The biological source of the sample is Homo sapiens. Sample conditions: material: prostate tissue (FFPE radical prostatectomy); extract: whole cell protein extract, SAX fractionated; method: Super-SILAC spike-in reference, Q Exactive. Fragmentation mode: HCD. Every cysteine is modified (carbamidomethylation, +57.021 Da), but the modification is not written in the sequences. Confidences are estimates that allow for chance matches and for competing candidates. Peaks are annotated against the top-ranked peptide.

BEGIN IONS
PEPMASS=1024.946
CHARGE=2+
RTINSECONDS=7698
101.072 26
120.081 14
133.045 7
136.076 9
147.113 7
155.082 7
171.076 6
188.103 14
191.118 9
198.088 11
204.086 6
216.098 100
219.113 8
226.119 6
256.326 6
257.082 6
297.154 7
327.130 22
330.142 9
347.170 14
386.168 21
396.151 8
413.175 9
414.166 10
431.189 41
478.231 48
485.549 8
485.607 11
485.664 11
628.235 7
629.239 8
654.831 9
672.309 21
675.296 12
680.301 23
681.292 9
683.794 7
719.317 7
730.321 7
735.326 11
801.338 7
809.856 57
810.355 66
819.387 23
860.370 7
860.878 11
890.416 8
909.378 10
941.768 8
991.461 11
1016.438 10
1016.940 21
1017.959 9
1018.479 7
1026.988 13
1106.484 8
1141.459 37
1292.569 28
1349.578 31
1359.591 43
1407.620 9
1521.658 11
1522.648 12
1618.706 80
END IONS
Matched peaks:
* 478.231 = y4
* 672.309 = y6 +GH
* 819.387 = y7 +F
* 890.416 = y8 +A
* 991.461 = y9 +T
* 1106.484 = y10 +D
* 1292.569 = y11 +W
* 1407.620 = y12 +N(+0.98)
* 1521.658 = y13 +N
* 1618.706 = y14 +P
* 809.856 = y14++
* 860.370 = y15++ +T
* 216.098 = b2 +NT
* 330.142 = b3 +N
* 431.189 = b4 +T
* 801.338 = y14-NH3++
* 198.088 = b2-H2O
* 413.175 = b4-H2O
* 414.166 = b4-NH3
* 1141.459 = b10-H2O
* 188.103 = a2
* 1016.438 = parent-NH3++
* 191.118 = internal AF-CO
* 219.113 = internal AF
* 226.119 = internal PQ
* 297.154 = internal PQA
* 327.130 = internal PNN(+0.98)
* 628.235 = internal PNN(+0.98)WD
* 101.072 = Q immonium
* 120.081 = F immonium
* 136.076 = Y immonium
* 810.355 = y14++ 13C
* 860.878 = y15++ 13C
* 1016.940 = parent-NH3++ 13C
Peptide candidates:
* NTNTPNN(+0.98)WDTAFGHPQAY (prob. 75%)
* NTNTPN(+0.98)NWDTAFGHPQAY (prob. 20%)
Protein: Sorting nexin-9 (SNX9, Q9Y5X1)
Position in protein: 137-154
Protein's organism: Homo sapiens
Neutral mass: 2047.877 Da